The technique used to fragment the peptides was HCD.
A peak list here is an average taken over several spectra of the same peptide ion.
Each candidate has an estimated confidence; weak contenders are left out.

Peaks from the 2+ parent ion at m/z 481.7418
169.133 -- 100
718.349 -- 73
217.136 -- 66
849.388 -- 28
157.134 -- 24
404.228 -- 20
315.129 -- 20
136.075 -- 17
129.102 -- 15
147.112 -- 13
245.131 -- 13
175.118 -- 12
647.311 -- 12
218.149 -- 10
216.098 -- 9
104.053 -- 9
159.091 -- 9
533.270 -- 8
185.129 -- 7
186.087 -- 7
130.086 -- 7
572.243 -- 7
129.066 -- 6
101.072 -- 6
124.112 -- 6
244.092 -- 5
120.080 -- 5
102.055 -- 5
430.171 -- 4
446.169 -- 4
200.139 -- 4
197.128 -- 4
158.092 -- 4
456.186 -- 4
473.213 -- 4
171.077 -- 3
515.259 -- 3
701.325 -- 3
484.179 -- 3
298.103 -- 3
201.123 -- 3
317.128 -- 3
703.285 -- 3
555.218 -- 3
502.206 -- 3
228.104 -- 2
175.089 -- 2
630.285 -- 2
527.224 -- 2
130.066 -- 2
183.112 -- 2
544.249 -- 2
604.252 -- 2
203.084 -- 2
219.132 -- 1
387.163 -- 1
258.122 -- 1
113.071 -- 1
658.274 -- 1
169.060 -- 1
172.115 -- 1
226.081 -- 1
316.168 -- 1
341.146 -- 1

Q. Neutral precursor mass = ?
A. Multiplying (m/z − 1.00728) by 2 gives a neutral mass of 961.469 Da.

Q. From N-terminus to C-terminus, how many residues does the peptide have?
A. 8 residues in total.

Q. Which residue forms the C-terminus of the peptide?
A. Lysine [K].

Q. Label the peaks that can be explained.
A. y1 147.112, y2 218.149, y3 404.228, y4 533.270, y5 647.311, y6 718.349, y7 849.388, b2 245.131, b3 316.168, y1-H2O 129.102, y1-NH3 130.086, y2-H2O 200.139, y2-NH3 201.123, y4-H2O 515.259, y5-NH3 630.285, y6-NH3 701.325, a2 217.136, int(AN-CO) 158.092, int(MA-CO) 175.089, int(AN) 186.087, int(MA) 203.084, int(NE-CO) 216.098, int(NE-H2O) 226.081, int(NE) 244.092, int(WA) 258.122, int(ANE) 315.129, int(MAN) 317.128, int(EWA) 387.163, int(NEW) 430.171, int(MANE) 446.169, E immonium 102.055, M immonium 104.053, W immonium 159.091

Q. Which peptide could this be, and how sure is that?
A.
  LMANEWAK (high, 99%)

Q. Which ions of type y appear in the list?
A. y1, y2, y3, y4, y5, y6 and y7.

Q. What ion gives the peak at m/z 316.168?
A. The peak at m/z 316.168 is the ion b3, which here means the first 3 residues (LMA), charge 1+.